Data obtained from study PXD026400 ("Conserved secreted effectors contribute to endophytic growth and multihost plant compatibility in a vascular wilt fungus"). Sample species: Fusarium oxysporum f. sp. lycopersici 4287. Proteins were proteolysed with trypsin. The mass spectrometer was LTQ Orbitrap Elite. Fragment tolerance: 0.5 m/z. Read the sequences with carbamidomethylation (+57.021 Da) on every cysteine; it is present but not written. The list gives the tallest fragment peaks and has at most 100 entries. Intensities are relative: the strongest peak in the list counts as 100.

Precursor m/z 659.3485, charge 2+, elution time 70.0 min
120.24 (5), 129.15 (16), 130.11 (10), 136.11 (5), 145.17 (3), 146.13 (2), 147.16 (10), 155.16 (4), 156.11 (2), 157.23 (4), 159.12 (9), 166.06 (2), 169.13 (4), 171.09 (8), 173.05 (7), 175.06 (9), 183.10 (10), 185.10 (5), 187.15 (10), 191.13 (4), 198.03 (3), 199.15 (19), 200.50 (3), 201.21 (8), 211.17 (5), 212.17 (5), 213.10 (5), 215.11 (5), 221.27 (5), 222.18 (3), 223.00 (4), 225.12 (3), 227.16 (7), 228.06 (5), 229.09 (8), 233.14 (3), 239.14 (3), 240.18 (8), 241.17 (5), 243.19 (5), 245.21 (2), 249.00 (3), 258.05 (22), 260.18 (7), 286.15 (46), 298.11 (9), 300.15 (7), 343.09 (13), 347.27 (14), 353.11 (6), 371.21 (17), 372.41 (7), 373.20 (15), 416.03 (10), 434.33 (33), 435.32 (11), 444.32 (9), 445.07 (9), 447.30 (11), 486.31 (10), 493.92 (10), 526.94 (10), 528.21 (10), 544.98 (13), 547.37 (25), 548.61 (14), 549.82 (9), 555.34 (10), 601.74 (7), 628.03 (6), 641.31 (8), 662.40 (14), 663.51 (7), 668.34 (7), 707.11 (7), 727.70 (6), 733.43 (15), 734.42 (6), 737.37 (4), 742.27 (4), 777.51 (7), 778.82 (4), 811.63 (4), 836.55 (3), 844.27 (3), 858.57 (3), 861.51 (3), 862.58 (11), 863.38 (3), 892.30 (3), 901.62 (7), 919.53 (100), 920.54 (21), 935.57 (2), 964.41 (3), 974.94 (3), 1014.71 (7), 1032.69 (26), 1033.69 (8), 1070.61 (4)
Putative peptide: GDIIGEADISSLK 99%
Modifications: none
Calculated mass: 1316.6824 Da
Intensity explained: 45%
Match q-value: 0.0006
Order not fixed by the main ion series: G1-D2
Assignments: 129.15 is y1-H2O | 145.17 is a2 | 147.16 is y1 | 155.16 is b2-H2O | 173.05 is b2 | 243.19 is y2-NH3 | 260.18 is y2 | 286.15 is b3 | 347.27 is y3 | 371.21 is a4 | 434.33 is y4 | 435.32 is y4 13C | 547.37 is y5 | 662.40 is y6 | 663.51 is y6 13C | 733.43 is y7 | 734.42 is y7 13C | 862.58 is y8 | 863.38 is y8 13C | 919.53 is y9 | 920.54 is y9 13C | 1032.69 is y10 | 1033.69 is y10 13C